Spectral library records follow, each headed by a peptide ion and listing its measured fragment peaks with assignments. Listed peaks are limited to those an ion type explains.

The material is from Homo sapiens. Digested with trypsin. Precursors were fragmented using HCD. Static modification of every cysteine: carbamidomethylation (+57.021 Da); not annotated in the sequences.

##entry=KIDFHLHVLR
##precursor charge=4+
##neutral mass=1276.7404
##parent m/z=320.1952
m/z (Th)	Abundance	ion
110.07	77.5	imm(H)
120.08	42.8	imm(F)
175.12	33.7	y1
223.16	12.0	int HL-CO
251.15	28.0	int HL
258.83	7.0	y6 3+
262.67	21.2	y4 2+
285.14	24.9	int FH
288.21	100.0	y2
307.85	33.8	y7 3+
315.94	27.2	precursor-NH3 4+
340.19	28.8	b3-NH3
387.27	59.3	y3
387.74	62.4	y6 2+
398.22	7.4	int FHL
400.17	23.1	int DFH
461.28	27.6	y7 2+
513.25	6.1	int IDFH
518.79	52.2	y8 2+
524.33	58.7	y4
624.32	6.3	b5-NH3
637.42	49.3	y5
774.47	8.3	y6
END
Confidence in the match: 99%

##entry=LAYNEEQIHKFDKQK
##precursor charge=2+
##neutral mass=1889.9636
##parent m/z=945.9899
m/z (Th)	Abundance	ion
136.08	12.6	imm(Y)
258.14	11.3	y2-NH3
275.17	14.2	y2
403.27	30.8	y3
518.30	9.1	y4
665.36	28.2	y5
793.46	15.3	y6
808.91	11.0	b13 2+
845.42	8.1	y13-NH3 2+
848.39	10.0	b7
853.94	30.7	y13 2+
863.93	28.1	b14-H2O 2+
872.94	53.5	b14 2+
889.45	17.0	y14 2+
930.52	33.1	y7
936.99	60.0	precursor-H2O 2+
937.48	100.0	precursor-NH3 2+
961.47	11.4	b8
1043.60	12.0	y8
1098.52	12.9	b9
1226.62	11.0	b10
1488.71	31.4	b12
END
Confidence in the match: 99%

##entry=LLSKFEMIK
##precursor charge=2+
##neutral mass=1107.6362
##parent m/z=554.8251
m/z (Th)	Abundance	ion
102.06	4.1	imm(E)
120.08	8.3	imm(F)
129.10	44.6	y1-H2O
130.09	23.0	y1-NH3
147.11	41.6	y1
173.13	5.0	int LS-CO
198.12	2.7	int SK-H2O
199.18	81.6	a2
201.12	5.9	int LS
216.13	14.9	int SK
227.18	26.3	b2
242.19	3.0	y2-H2O
260.20	24.9	y2
277.12	3.3	int FE
314.21	3.8	b3
391.24	9.0	y3
398.22	5.2	y6 2+
408.16	5.9	int FEM
432.74	2.4	y7-H2O 2+
441.74	32.9	y7 2+
492.25	3.1	int SKFE
498.28	35.0	y8 2+
520.28	5.8	y4
521.25	4.0	int FEMI
545.82	9.6	precursor-H2O 2+
649.34	3.8	y5-H2O
667.35	28.3	y5
718.42	6.6	b6
795.44	11.1	y6
864.47	4.6	y7-H2O
882.48	100.0	y7
995.56	12.5	y8
END
Confidence in the match: 99%

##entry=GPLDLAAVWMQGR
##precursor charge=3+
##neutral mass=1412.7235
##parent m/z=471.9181
m/z (Th)	Abundance	ion
127.09	12.2	a2
155.08	7.8	b2
158.09	3.5	y1-NH3
159.09	71.3	imm(W)
175.12	10.0	y1
183.15	6.4	int PL-CO
201.12	3.4	int LD-CO
211.14	3.6	int PL
229.12	2.2	int LD
232.14	12.3	y2
246.12	3.2	y4 2+
260.11	3.7	int MQ
268.17	8.3	b3
300.16	5.9	int DLA
326.17	19.3	int PLD
330.65	22.1	y5-NH3 2+
339.16	6.2	y5 2+
342.19	2.1	y3-H2O
343.17	7.1	y3-NH3
360.20	50.6	y3
365.18	2.1	b4-H2O
371.19	2.6	int DLAA
383.19	24.0	b4
439.26	3.8	int PLDL
468.28	2.4	a5
491.24	100.0	y4
496.28	7.4	b5
549.31	2.9	b6-H2O
567.32	7.3	b6
610.36	3.3	a7
638.35	16.8	b7
660.29	3.8	y5-NH3
677.32	84.2	y5
719.41	2.9	b8-H2O
737.42	7.4	b8
776.39	8.6	y6
847.43	3.6	y7
918.47	3.3	y8
END
Confidence in the match: 99%

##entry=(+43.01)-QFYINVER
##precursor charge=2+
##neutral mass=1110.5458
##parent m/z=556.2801
m/z (Th)	Abundance	ion
120.08	15.9	imm(F)
136.08	22.2	imm(Y)
144.08	20.8	a1
172.07	52.9	b1
175.12	23.5	y1
228.13	6.0	int IN
283.14	3.8	int FY-CO
287.13	4.1	y2-NH3
302.11	10.5	b2-NH3
304.16	8.1	y2
311.14	4.0	int FY
319.14	19.8	b2
391.20	4.3	int YIN
403.23	7.3	y3
465.18	5.3	b3-NH3
500.25	7.7	y4-NH3
517.27	58.0	y4
538.27	3.5	int FYIN
613.33	4.1	y5-NH3
630.36	90.1	y5
793.42	70.8	y6
940.49	100.0	y7
END
Confidence in the match: 99%